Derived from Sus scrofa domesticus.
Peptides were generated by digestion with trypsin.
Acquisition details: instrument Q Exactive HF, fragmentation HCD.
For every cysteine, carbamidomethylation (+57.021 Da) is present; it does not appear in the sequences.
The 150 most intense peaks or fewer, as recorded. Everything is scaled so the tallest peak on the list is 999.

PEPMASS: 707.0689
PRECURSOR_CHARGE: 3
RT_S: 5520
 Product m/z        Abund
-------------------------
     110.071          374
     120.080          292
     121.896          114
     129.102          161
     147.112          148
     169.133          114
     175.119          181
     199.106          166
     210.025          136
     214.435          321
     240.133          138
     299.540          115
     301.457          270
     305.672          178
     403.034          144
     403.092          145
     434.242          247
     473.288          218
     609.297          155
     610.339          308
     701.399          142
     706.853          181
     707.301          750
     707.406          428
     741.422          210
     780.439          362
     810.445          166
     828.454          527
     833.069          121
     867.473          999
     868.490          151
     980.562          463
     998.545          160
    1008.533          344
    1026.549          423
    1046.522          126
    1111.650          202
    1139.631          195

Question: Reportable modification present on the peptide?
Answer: No, none.

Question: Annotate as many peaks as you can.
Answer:
175.119 y1 +R
473.288 y4 +NIA
610.339 y5 +H
305.672 y5^2+
780.439 y7 +GL
867.473 y8 +S
434.242 y8^2+
980.562 y9 +I
741.422 b6
828.454 b7 +S
1026.549 b9 +PT
1139.631 b10 +I
810.445 b7-18
1008.533 b9-18
701.399 p-17^3+
199.106 int. PT
110.071 Imm-H

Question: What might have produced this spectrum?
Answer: LREQTLSPTIISGLHNIAR
Match probability: 99%
Alternative assignments: n/a

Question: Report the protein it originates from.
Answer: Protein transport protein Sec31A (SEC31A, A0A4X1TIM3), residues 1201 to 1219; it is shared, with other genes numbering 3.

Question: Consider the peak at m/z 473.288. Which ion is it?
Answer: At m/z 473.288: y4, corresponding to the last 4 residues (NIAR), charge 1+.

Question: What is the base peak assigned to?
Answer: m/z 867.473 represents y8, namely the last 8 residues (SGLHNIAR), charge 1+.